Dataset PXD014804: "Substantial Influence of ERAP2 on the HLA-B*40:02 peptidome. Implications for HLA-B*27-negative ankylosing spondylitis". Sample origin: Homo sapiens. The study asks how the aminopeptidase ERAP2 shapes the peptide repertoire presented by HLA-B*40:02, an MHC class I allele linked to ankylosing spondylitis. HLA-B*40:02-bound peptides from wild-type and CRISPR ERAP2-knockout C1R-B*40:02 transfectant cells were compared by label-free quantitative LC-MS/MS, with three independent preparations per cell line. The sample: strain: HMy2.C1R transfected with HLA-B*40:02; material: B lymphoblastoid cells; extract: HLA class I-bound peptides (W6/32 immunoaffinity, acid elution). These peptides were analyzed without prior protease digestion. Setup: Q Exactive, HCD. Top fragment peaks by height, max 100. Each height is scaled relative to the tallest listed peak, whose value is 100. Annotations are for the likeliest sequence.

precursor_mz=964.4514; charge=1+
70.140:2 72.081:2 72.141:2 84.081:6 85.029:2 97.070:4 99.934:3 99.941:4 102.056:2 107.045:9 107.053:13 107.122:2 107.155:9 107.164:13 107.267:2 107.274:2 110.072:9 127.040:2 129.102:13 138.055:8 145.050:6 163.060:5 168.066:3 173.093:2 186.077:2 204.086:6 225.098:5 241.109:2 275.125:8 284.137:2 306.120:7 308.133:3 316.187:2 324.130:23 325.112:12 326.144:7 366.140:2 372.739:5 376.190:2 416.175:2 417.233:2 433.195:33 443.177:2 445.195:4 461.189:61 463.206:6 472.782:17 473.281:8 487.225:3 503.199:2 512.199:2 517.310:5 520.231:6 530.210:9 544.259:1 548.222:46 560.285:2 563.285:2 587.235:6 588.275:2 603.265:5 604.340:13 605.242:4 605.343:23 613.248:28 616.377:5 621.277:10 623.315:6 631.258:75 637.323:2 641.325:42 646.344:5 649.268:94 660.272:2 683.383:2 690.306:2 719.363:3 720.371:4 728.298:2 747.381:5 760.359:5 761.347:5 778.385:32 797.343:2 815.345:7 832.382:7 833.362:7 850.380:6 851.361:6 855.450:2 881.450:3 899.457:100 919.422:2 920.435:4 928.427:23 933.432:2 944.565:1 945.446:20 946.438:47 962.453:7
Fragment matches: 316.187 = y3 +PSL; 417.233 = y4 +T; 641.325 = y6 +HS; 778.385 = y7 +H; 324.130 = b3 +GEH; 461.189 = b4 +H; 548.222 = b5 +S; 649.268 = b6 +T; 623.315 = y6-H2O; 443.177 = b4-H2O; 530.210 = b5-H2O; 631.258 = b6-H2O; 815.345 = b8-H2O; 433.195 = a4; 621.277 = a6; 946.438 = prec-H2O; 225.098 = int(HS); 275.125 = int(HH); 308.133 = int(HST-H2O); 326.144 = int(HST); 463.206 = int(HHST); 102.056 = E immonium; 110.072 = H immonium
Sequence: GEHHSTPSL, 0.99
Elemental formula: C40H61N13O15
Monoisotopic mass: 963.4410 Da
Precursor error: +3.2 ppm
Organism: Homo sapiens
Precursor neutral mass: 963.444 Da
Order not shown by the fragments: G1-E2, P7-L9